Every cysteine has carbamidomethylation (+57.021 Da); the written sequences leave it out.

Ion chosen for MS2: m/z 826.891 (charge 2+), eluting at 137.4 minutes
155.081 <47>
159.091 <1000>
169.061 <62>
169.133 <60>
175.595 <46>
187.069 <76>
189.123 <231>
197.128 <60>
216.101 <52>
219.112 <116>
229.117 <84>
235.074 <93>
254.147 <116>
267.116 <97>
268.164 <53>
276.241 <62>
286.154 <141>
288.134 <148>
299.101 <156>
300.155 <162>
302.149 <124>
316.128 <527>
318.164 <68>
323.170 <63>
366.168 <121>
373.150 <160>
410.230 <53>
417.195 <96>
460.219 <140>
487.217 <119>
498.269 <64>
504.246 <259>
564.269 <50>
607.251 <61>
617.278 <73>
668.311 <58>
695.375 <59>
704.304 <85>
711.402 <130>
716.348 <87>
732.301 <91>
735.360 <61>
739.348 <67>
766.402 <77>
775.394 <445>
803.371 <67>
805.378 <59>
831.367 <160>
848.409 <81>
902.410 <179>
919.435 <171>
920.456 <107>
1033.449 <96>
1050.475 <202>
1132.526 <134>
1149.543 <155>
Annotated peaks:
mz,ion
155.08,int(GP)
159.09,imm. W
169.06,int(EG-H2O)
169.13,int(PV-CO)
187.07,int(EG)
189.12,y2
197.13,int(PV)
267.12,a2
286.15,int(VW)
288.13,int(WE-CO)
300.16,y3-H2O
316.13,int(WE)
318.16,y3
373.15,int(WEG)
417.20,int(MVW)
504.25,y4
716.35,y6-H2O
732.30,b7-NH3
831.37,b8-NH3
902.41,b9-NH3
919.44,b9
1033.45,b10-NH3
1050.48,b10
1132.53,b11-NH3
1149.54,b11
Candidate sequences:
#1 YMNSGPVVAMVWEGL (90%)
Modifications: none | Calculated mass: 1651.7738 Da | Share of listed intensity explained: 60% | Bond coverage: 5 of 14 | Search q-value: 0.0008 | Protein match: Nucleoside diphosphate kinase (LOC100765627, G3HBD3) | Protein positions: 67-81 | Protein's organism: Cricetulus griseus | Peptide ends: one end was not made by the enzyme | Residues whose order the peaks leave open: Y1-A9, G14-L15

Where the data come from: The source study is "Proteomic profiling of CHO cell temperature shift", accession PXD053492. Sample organism: Cricetulus griseus. The sample: strain: CHO-K1 (monoclonal antibody producing); material: cells; medium: SFM-II; treatment: temperature shift to 31 °C. For digestion, trypsin was used. Instrument = Orbitrap Eclipse; fragmentation = HCD.